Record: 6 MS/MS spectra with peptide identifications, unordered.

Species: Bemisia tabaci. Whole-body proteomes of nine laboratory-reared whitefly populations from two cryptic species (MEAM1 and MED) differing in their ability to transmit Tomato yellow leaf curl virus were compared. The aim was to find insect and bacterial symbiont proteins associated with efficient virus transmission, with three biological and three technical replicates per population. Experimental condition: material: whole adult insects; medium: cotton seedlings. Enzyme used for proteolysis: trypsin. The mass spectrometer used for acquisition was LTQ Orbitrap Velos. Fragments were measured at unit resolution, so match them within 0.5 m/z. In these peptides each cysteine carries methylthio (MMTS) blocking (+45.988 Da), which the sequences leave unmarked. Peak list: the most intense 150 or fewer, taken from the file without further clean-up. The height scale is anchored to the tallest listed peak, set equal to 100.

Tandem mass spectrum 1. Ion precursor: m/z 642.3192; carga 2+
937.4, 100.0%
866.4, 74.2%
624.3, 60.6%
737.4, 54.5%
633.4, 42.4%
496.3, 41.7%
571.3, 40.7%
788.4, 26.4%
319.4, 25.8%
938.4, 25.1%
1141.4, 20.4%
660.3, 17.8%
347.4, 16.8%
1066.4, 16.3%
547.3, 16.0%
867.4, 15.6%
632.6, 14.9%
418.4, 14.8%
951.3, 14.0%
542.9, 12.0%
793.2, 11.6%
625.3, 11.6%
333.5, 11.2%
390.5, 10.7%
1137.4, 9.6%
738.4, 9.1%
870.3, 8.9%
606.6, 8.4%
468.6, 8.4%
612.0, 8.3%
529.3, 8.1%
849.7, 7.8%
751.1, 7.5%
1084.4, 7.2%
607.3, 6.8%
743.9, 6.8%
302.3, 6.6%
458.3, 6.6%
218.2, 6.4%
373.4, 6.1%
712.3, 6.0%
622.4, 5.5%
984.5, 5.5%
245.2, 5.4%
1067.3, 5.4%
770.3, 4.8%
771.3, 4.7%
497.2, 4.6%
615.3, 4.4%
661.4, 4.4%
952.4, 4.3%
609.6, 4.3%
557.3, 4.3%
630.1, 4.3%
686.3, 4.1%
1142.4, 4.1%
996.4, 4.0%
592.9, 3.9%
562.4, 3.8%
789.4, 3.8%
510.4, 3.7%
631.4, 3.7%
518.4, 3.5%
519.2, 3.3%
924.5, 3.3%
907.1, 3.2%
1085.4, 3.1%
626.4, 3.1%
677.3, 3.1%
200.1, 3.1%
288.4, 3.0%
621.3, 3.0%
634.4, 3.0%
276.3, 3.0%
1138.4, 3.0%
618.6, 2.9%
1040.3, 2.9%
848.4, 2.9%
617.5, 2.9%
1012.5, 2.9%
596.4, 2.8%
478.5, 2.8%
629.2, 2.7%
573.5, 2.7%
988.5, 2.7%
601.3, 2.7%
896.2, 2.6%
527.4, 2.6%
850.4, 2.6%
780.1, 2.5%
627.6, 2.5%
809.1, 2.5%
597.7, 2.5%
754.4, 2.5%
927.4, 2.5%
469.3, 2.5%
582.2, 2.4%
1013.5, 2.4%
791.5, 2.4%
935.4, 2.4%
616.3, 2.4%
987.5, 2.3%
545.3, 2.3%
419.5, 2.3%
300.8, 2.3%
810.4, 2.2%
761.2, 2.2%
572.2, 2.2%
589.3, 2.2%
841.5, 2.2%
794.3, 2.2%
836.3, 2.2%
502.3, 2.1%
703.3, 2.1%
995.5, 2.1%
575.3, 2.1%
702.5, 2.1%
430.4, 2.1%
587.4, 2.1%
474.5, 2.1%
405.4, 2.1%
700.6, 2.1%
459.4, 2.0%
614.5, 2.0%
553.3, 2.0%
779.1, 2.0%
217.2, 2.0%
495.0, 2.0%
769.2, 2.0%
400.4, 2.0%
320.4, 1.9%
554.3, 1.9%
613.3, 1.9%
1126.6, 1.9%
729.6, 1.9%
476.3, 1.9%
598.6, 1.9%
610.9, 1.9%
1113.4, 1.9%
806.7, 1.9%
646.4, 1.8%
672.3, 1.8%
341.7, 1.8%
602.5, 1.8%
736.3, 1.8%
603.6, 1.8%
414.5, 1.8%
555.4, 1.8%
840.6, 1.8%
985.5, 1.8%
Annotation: y2 = 218.2, b5 = 418.4, b5 13C = 419.5, y4 = 496.3, y4 13C = 497.2, b6-H2O = 529.3, y9 2+ = 542.9, b6 = 547.3, y10 2+ = 571.3, y11 2+ = 606.6, y5 = 624.3, y5 13C = 625.3, parent-H2O 2+ = 633.4, b7 = 660.3, b7 13C = 661.4, y6 = 737.4, y6 13C = 738.4, b8 = 788.4, b8 13C = 789.4, y7-H2O = 848.4, y7 = 866.4, y7 13C = 867.4, y8 = 937.4, y8 13C = 938.4, b9 = 951.3, b9 13C = 952.4, b10 = 1066.4, b10 13C = 1067.3, b11 = 1137.4, b11 13C = 1138.4, y10 = 1141.4, y10 13C = 1142.4
Candidates, best first:
1) AAGFAELQYDAK (99%)

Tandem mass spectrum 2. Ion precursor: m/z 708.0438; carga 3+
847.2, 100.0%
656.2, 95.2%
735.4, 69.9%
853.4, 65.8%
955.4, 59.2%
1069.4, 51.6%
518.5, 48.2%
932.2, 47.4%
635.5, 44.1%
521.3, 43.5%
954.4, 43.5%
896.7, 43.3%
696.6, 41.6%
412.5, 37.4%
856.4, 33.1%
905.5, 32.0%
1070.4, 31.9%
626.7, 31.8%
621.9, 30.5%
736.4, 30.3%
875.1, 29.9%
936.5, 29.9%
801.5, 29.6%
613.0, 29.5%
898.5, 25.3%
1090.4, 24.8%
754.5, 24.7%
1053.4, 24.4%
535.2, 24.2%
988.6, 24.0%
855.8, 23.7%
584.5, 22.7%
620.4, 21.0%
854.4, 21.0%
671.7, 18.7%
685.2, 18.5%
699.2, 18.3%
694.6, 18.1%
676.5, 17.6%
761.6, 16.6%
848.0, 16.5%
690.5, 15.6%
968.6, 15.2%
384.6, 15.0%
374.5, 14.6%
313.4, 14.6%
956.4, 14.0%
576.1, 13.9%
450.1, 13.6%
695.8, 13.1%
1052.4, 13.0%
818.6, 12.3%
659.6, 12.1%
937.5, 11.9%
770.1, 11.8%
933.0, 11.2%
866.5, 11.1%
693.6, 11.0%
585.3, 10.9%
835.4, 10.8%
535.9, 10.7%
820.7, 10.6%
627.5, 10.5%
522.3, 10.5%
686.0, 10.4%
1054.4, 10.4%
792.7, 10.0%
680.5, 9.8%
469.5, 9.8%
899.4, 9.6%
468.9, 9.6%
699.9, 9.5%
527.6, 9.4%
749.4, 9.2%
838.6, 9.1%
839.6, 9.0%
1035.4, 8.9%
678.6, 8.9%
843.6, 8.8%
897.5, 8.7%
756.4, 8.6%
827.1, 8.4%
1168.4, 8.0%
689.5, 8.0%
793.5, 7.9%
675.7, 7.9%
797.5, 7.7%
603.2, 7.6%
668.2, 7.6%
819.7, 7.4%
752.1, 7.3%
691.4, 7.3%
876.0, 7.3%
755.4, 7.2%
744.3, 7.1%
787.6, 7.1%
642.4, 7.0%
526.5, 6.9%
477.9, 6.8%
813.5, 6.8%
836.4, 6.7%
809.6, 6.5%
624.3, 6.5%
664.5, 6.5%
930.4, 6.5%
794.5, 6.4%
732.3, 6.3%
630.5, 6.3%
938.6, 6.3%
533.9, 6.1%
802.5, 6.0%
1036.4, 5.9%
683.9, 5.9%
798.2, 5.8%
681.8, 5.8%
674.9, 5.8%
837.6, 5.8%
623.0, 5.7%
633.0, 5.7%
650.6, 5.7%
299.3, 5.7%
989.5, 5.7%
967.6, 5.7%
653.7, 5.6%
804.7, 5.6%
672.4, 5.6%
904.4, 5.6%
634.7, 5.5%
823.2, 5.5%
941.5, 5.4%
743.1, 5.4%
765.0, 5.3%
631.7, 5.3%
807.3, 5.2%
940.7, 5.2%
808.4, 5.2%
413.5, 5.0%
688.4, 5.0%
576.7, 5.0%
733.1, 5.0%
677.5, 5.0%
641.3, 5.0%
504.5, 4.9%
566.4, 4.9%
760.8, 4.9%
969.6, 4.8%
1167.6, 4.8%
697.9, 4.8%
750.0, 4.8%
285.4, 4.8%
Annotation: b12-H2O 2+ = 518.5, y4 = 521.3, y4 13C = 522.3, b12 2+ = 527.6, b13 2+ or b7 = 584.5, b14 2+ = 613.0, y5 = 620.4, y11 2+ = 635.5, b8 = 641.3, b15 2+ = 694.6, y6 = 735.4, y6 13C = 736.4, b9 = 754.5, b9 13C = 755.4, y14 2+ = 770.1, b17 2+ = 801.5, b10 = 853.4, b10 13C = 854.4, y16 2+ = 856.4, b18 2+ = 875.1, y7 = 898.5, y7 13C = 899.4, y17 2+ = 905.5, b19 2+ = 932.2, b11 = 954.4, y8 = 955.4, y8 13C = 956.4, b20 2+ or y19-H2O 2+ = 988.6, b12 = 1053.4, b12 13C = 1054.4, y9 = 1069.4, y9 13C = 1070.4, b13 = 1167.6
Candidates, best first:
1) AGLAVGDGLVTVNGYDVFNLK (99%)

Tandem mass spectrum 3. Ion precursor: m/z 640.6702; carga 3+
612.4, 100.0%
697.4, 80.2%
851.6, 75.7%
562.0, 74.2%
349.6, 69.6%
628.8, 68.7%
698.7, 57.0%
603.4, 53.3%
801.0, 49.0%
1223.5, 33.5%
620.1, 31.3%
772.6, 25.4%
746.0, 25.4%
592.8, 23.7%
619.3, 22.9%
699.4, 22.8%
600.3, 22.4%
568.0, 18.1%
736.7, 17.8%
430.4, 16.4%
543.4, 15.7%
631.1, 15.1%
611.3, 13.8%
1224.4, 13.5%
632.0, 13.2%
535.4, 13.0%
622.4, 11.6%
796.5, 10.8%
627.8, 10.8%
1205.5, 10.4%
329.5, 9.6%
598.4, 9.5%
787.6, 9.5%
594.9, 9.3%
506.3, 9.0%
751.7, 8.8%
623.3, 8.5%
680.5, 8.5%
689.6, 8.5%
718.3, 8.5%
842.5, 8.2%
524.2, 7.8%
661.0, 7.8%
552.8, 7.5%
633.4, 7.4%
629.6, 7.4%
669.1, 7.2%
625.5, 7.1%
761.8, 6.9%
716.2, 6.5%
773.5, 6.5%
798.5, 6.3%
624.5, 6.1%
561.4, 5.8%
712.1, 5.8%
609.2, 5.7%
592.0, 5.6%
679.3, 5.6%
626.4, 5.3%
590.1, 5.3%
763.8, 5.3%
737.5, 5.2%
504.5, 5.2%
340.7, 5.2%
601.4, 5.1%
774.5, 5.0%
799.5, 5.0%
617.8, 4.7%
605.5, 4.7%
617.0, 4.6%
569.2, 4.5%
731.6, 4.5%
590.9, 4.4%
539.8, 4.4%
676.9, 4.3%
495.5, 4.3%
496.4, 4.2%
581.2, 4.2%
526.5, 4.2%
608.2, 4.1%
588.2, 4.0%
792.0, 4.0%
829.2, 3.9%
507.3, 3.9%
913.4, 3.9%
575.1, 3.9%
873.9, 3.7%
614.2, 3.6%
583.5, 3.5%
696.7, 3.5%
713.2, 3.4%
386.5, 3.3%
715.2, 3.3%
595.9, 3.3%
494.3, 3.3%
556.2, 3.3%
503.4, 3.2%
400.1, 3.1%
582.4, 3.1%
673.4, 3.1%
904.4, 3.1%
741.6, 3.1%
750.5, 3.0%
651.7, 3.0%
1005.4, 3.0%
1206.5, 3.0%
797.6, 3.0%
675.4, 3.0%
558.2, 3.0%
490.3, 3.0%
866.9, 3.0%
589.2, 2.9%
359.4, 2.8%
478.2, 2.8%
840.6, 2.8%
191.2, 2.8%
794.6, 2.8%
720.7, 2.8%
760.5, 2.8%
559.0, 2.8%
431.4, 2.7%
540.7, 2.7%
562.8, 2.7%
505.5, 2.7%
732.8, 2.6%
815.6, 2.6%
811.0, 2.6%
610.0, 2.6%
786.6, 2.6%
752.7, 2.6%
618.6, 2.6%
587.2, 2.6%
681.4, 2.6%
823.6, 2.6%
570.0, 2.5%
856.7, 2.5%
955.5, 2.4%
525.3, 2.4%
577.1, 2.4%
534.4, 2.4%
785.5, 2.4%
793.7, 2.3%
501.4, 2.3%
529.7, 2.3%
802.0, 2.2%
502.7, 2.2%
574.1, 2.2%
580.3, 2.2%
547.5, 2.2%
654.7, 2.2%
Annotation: y7 2+ = 349.6, y4 = 430.4, y4 13C = 431.4, b5-H2O = 506.3, b5-H2O 13C = 507.3, b5 = 524.2, b5 13C = 525.3, y10 2+ = 535.4, y5 = 543.4, b10 2+ = 562.0, y11 2+ = 592.8, y6 = 600.3, y6 13C = 601.4, b11-H2O 2+ = 603.4, b11 2+ = 612.4, b6-H2O = 619.3, b13-H2O 2+ or y7-NH3 = 680.5, b13 2+ = 689.6, y7 = 697.4, y13 2+ = 698.7, b14 2+ = 746.0, y14 2+ = 772.6, b15-H2O 2+ = 787.6, b15 2+ = 796.5, y8 = 798.5, y15 2+ = 801.0, y16-H2O 2+ = 842.5, y16 2+ or b8 = 851.6, b11 = 1223.5, b11 13C = 1224.4
Candidates, best first:
1) AFTGFIVDRDTPGLTPGR (99%)

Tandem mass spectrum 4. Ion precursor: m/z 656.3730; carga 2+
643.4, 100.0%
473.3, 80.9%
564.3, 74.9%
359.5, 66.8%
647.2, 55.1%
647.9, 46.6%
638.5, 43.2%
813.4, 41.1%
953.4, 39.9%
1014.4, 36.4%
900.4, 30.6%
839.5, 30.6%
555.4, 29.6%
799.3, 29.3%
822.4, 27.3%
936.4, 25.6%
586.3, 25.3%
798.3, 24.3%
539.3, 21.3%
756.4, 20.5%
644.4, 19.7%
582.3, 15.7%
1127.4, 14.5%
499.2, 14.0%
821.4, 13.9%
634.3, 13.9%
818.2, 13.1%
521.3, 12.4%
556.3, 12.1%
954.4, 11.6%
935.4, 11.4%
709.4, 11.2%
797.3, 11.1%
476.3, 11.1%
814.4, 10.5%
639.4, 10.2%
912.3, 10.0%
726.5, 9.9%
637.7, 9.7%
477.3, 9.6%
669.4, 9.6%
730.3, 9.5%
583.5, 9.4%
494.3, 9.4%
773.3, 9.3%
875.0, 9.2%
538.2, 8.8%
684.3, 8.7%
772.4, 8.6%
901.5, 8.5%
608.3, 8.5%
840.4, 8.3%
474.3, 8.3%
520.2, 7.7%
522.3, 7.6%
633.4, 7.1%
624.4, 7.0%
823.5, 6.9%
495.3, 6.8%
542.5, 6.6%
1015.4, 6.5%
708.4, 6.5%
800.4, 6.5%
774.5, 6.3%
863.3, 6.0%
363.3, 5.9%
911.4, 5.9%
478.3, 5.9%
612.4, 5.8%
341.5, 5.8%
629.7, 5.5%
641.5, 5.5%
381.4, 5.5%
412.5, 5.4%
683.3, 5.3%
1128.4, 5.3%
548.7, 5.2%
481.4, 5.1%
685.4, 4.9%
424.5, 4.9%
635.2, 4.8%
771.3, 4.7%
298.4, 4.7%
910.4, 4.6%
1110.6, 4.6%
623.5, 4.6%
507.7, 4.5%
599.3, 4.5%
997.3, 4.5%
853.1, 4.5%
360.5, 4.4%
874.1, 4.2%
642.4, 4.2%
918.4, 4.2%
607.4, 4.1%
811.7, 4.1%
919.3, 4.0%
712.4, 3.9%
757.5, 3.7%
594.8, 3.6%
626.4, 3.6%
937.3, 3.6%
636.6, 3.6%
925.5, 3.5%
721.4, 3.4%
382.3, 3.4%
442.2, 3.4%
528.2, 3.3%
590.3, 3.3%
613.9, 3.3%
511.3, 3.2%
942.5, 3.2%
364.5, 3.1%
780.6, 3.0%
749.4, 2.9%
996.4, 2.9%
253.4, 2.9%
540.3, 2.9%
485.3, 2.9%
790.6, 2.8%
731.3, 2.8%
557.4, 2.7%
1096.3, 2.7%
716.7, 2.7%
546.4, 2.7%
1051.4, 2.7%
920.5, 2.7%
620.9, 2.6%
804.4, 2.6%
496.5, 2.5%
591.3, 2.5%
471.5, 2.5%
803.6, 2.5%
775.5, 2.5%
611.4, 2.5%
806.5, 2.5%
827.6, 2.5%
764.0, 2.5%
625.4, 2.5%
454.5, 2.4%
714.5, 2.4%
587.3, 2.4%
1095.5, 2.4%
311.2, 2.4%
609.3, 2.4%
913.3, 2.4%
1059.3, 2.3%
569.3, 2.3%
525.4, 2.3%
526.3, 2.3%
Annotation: y4 = 473.3, y4 13C = 474.3, b5 = 499.2, b6-H2O = 538.2, b6-NH3 = 539.3, b6-NH3 13C = 540.3, y11 2+ = 564.3, y5 = 586.3, y5 13C = 587.3, y6 = 643.4, y6 13C = 644.4, parent-H2O 2+ = 647.2, b7 = 669.4, b8-H2O = 708.4, b8-NH3 = 709.4, b8 = 726.5, y7 = 756.4, y7 13C = 757.5, y8 = 813.4, y8 13C = 814.4, b9-H2O = 821.4, b9-NH3 = 822.4, b9-NH3 13C = 823.5, b9 = 839.5, b9 13C = 840.4, y9 = 900.4, y9 13C = 901.5, b10-H2O = 935.4, b10-NH3 = 936.4, b10-NH3 13C = 937.3, b10 = 953.4, b10 13C = 954.4, y10-H2O = 996.4, y10 = 1014.4, y10 13C = 1015.4, y11 = 1127.4, y11 13C = 1128.4
Candidates, best first:
1) AILNSGLGLNPSR (99%)

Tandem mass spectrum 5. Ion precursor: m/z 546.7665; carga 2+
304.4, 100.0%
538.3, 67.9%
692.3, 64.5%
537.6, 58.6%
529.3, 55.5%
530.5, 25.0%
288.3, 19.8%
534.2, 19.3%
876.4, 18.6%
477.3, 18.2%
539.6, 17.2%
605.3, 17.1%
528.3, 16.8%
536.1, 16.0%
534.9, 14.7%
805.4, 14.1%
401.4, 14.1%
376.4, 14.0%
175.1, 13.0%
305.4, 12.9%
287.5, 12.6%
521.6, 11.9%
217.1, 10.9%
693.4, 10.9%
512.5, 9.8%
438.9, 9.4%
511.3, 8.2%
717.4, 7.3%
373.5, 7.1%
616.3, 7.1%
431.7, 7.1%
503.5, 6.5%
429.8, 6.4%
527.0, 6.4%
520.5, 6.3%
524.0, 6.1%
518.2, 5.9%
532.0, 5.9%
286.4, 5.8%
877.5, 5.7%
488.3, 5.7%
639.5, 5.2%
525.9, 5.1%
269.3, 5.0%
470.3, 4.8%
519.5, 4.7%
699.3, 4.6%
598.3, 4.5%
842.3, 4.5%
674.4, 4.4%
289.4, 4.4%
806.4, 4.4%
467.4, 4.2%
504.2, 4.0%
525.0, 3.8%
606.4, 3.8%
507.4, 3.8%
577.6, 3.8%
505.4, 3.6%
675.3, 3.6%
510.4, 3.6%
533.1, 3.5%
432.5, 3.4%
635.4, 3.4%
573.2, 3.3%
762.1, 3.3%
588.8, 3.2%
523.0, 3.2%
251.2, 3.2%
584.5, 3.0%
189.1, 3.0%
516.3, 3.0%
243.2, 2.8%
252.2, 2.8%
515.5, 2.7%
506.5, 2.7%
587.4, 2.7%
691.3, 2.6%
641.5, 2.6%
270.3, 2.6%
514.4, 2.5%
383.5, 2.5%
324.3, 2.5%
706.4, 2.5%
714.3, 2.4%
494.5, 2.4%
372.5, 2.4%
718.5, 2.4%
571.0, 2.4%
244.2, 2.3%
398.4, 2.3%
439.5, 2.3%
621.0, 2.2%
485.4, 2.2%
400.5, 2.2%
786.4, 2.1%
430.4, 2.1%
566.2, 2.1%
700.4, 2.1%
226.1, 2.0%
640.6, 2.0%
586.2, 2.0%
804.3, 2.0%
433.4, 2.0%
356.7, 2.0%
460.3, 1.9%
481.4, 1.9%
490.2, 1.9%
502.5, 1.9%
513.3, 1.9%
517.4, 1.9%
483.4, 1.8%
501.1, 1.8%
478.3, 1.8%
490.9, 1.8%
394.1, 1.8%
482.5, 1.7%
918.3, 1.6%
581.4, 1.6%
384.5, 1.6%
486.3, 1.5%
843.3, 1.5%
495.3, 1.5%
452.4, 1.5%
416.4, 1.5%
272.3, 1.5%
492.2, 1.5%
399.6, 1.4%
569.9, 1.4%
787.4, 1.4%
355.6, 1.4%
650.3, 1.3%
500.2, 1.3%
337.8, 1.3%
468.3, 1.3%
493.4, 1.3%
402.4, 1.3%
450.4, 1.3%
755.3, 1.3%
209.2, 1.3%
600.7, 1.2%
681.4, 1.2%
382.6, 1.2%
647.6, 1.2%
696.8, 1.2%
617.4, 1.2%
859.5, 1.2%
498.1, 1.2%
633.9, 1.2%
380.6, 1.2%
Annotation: y1 = 175.1, a2 = 189.1, b2 = 217.1, y8 2+ = 438.9, y4 = 477.3, y4 13C = 478.3, b5 = 488.3, parent-H2O 2+ = 537.6, b6-H2O = 598.3, y5 = 605.3, y5 13C = 606.4, b6 = 616.3, b6 13C = 617.4, y6 = 692.3, y6 13C = 693.4, b7-H2O = 699.3, b7 = 717.4, b7 13C = 718.5, b8-H2O = 786.4, y7 = 805.4, y7 13C = 806.4, y8 = 876.4, y8 13C = 877.5
Candidates, best first:
1) SEALSQTSNR (99%)

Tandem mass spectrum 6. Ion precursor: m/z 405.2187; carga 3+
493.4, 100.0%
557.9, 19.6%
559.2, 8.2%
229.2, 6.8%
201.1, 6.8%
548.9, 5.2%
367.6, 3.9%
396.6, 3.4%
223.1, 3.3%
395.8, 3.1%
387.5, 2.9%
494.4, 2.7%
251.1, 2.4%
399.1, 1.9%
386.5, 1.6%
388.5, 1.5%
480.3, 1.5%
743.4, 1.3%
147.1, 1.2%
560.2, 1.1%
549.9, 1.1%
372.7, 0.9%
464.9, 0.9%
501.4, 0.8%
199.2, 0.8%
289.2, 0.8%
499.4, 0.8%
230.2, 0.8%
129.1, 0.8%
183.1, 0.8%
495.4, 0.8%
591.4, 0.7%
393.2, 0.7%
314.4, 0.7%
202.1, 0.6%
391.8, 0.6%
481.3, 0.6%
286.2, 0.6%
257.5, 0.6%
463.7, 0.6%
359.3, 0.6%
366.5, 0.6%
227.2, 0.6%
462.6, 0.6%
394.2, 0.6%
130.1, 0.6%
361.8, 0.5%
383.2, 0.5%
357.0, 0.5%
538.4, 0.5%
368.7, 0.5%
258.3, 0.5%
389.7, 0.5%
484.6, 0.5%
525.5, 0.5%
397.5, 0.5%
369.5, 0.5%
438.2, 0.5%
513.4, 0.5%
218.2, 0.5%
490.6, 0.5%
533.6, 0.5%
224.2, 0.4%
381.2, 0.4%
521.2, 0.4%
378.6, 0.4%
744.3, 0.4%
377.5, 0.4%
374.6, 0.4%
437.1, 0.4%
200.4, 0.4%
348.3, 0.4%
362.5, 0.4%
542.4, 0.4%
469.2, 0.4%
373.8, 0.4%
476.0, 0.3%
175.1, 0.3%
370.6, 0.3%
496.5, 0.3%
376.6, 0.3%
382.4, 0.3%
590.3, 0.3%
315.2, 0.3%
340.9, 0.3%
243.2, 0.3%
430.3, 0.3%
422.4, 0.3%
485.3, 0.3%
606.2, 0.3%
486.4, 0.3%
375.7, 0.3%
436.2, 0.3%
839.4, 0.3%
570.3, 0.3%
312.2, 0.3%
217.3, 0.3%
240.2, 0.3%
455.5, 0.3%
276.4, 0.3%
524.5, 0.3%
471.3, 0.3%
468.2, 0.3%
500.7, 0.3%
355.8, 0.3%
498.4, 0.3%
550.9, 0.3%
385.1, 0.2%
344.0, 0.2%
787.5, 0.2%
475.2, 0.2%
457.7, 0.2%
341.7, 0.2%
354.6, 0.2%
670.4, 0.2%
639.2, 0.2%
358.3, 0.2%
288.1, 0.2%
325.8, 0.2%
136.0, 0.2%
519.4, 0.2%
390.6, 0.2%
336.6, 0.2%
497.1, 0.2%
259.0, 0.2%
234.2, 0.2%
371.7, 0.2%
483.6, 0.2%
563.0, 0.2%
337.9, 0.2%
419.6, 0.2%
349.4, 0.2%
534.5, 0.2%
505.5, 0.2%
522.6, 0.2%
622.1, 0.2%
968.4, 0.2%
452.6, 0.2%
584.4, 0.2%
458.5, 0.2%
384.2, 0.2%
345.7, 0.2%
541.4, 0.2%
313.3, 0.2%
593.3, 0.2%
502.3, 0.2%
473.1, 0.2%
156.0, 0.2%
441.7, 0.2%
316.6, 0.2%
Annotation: a2 = 201.1, y10 2+ = 493.4, y11-H2O 2+ = 548.9, y11 2+ = 557.9
Candidates, best first:
1) VEGGKPEEAAVK (90%)